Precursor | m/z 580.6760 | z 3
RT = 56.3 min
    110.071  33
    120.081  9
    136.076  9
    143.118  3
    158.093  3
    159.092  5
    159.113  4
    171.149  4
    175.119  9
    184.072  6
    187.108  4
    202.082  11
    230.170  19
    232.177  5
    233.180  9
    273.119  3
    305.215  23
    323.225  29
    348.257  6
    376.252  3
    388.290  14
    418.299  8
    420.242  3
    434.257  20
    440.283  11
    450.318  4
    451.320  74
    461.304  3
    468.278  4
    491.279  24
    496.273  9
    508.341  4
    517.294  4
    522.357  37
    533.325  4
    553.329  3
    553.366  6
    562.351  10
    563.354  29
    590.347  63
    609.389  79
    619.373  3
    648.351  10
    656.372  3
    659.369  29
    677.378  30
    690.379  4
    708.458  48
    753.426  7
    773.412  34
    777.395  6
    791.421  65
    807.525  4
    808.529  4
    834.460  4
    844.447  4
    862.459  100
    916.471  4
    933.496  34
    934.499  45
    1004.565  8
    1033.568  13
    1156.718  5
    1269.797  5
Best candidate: [TMTpro]-EGVSNAAVVSAK[TMTpro] (very strong)
Modifications: a TMTpro tag on the N-terminus and a TMTpro tag on K12
Chemical formula: C63[13C]14H132N16[15N]4O24
Theoretical neutral mass: 1739.0074 Da
Error: -0.7 ppm
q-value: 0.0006
Order not shown by the fragments: none
Annotation: [(862.459, "b6"), (609.389, "y3"), (451.320, "y1"), (791.421, "b5"), (590.347, "b3"), (708.458, "y4"), (522.357, "y2"), (933.496, "b7"), (773.412, "b5-H2O"), (677.378, "b4"), (659.369, "b4-H2O"), (491.279, "b2"), (305.215, "intact tag"), (434.257, "b1"), (202.082, "internal SN"), (562.351, "a3"), (184.072, "internal SN-H2O"), (916.471, "b7-NH3"), (808.529, "y5 13C"), (807.525, "y5"), (187.108, "internal VS"), (834.460, "a6"), (159.113, "internal VS-CO"), (844.447, "b6-H2O"), (273.119, "internal SNA")]

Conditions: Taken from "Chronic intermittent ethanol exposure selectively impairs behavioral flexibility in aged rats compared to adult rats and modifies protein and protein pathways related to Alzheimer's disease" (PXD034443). Sample species: Rattus norvegicus. Sample conditions: material: hippocampus; time: young adult (8 weeks old at start); tmt mix: ethanol gavage and water gavage rats; fraction: 1. Proteolysis was carried out with trypsin. Acquired on Q Exactive HF.